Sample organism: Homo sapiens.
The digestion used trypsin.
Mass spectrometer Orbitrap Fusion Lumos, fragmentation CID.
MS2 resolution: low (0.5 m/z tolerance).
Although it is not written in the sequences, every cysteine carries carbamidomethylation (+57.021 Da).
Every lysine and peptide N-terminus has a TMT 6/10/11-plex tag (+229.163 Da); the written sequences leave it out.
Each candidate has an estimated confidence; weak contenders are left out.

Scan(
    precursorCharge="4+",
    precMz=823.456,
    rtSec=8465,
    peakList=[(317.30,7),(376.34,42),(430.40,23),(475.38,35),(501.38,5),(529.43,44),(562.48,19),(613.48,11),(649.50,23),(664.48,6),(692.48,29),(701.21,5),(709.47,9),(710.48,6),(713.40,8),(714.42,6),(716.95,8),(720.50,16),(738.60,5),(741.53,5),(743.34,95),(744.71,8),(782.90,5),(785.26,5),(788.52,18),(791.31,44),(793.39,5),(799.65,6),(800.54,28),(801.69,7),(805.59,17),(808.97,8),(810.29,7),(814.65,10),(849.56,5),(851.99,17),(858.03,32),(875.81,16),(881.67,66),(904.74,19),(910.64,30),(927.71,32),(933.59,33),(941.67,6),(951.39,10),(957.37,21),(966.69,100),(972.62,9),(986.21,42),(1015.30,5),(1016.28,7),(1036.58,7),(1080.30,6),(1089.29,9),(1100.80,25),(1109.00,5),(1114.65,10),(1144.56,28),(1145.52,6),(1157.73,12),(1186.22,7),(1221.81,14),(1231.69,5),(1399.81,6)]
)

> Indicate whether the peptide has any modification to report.
Nope.

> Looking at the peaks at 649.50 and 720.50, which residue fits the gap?
Delta = 71.00; match: alanine (A) (residue mass 71.04).

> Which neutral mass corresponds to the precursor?
M = (m/z − 1.00728) × 4 = 3289.795 Da.

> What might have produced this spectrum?
* LENTTPTQPLTPLHVVTQNGAEASSVK, probability 0.99

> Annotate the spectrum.
376.34: y1, 475.38: y2, 562.48: y3, 649.50: y4, 713.40: b11++, 720.50: y5, 788.52: b5, 849.56: y6, 927.71: b15-H2O++, 933.59: y16++, 986.21: b16++, 1036.58: b17++, 1080.30: y19-H2O++, 1089.29: y19++, 1100.80: b18++, 1114.65: b8, 1157.73: b19++, 1186.22: b20++, 1221.81: b21++, 1399.81: b25-H2O++